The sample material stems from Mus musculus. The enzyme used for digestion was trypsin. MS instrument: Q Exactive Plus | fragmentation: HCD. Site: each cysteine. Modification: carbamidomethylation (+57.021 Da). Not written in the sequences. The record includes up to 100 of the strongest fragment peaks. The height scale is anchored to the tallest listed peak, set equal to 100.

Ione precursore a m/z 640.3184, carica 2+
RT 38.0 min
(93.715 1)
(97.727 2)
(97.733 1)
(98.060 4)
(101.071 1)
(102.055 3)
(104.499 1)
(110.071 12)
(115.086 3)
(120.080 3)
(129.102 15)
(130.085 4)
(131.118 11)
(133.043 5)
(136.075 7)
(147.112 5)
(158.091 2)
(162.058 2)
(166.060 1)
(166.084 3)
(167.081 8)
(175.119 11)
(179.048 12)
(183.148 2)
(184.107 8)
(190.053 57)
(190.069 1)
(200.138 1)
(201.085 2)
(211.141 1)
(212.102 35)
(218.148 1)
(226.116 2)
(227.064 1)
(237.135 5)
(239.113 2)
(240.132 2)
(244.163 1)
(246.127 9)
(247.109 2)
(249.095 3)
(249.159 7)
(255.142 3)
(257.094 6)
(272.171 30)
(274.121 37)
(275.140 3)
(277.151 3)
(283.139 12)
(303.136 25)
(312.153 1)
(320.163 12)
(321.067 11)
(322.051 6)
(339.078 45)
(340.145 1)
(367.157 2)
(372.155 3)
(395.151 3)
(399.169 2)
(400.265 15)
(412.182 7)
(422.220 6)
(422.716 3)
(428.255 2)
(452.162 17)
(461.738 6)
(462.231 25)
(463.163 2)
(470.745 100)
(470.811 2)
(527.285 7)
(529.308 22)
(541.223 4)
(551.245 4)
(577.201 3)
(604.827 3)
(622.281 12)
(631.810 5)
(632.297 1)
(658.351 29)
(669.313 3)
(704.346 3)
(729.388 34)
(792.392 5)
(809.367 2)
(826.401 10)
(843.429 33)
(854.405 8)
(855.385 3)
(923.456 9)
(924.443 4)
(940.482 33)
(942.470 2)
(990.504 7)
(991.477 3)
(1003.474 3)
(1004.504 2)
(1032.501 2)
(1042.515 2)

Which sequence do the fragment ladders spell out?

The precursor m/z of 640.3184 at charge 2+ translates to a neutral mass of 1278.622 Da.

y ladder from the C-terminus, baseline water + proton = 19.018:
y1 175.119: +156.101 = R
y2 272.171: +97.052 = P
y3 400.265: +128.094 = K
y4 529.308: +129.043 = E
y5 658.351: +129.043 = E
y6 729.388: +71.037 = A
y7 843.429: +114.041 = N
y8 940.482: +97.053 = P
From the final y ion to the whole peptide (MH+): 339.15 = a gap, not read here

The b ladder begins at 1.007 (a proton) and is read from the N-terminus:
b? 227.064: +226.057 = a gap, not read here
b? 551.245: +324.181 = a gap, not read here
b? 622.281: +71.036 = A

The complement of y 940.482 lies 113.09 from b 227.064: L/I

These singly charged ions give only part of the sequence: [226.057 Da]LPNAEEKPR. I and L are not distinguished.

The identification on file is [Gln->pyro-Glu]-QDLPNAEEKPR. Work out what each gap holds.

The gap of 226.057 is [Gln->pyro-Glu]-QD, calculated 226.059.
Calculated mass 1278.620 Da; observed 1278.622 Da.

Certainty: 99%
Explained peaks:
Imm-Q	101.071
Imm-E	102.055
y1-17	158.091
y1	175.119
PN-28 internal	184.107
AE internal	201.085
PN internal	212.102
b2	227.064
y2-17	255.142
y2	272.171
PNA internal	283.139
a3	312.153
y3	400.265
PNAE internal	412.182
y7^2+	422.220
y8-18^2+	461.738
y8-17^2+	462.231
y8^2+	470.745
y9^2+	527.285
y4	529.308
PNAEE internal	541.223
b5	551.245
b6	622.281
y5	658.351
y6	729.388
y7-17	826.401
y7	843.429
y8-17	923.456
y8	940.482